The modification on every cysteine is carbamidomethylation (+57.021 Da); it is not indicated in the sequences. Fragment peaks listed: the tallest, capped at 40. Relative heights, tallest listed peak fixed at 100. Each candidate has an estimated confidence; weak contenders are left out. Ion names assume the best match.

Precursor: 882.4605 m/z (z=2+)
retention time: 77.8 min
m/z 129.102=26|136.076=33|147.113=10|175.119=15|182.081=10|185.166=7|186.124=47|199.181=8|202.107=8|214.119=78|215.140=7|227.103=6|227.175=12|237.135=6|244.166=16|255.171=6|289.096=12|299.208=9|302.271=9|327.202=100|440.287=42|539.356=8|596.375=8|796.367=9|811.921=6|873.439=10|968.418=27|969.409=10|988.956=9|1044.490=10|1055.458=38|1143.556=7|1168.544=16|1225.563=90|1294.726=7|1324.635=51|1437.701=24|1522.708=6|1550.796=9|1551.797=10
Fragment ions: 182.081 = y1 +Y; 796.367 = y7; 968.418 = y9 +GD; 1055.458 = y10 +S; 1168.544 = y11 +L; 1225.563 = y12 +G; 1324.635 = y13 +V; 1437.701 = y14 +L; 1550.796 = y15 +L; 214.119 = b2 +NV; 327.202 = b3 +L; 440.287 = b4 +L; 539.356 = b5 +V; 596.375 = b6 +G; 186.124 = a2; 299.208 = a3; 199.181 = int LL-CO; 227.175 = int LL; 289.096 = int CGA; 136.076 = Imm-Y; 1551.797 = y15 iso1
Top candidate: NVLLVGLSGDRGLCGAY
Conf.: firm, 99%
Molecular formula: C76H126N22O24S
Calculated monoisotopic mass: 1762.9036 Da
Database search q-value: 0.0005
Neutral mass: 1762.906 Da

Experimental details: The sample was taken from Ectocarpus siliculosus. Sample conditions: strain: Ec32; material: histones from isolated nuclei; extract: acid-extracted histones, SDS-PAGE gel band, protease digest. The digestion used trypsin. Spectra were recorded on Q Exactive HF-X using HCD fragmentation.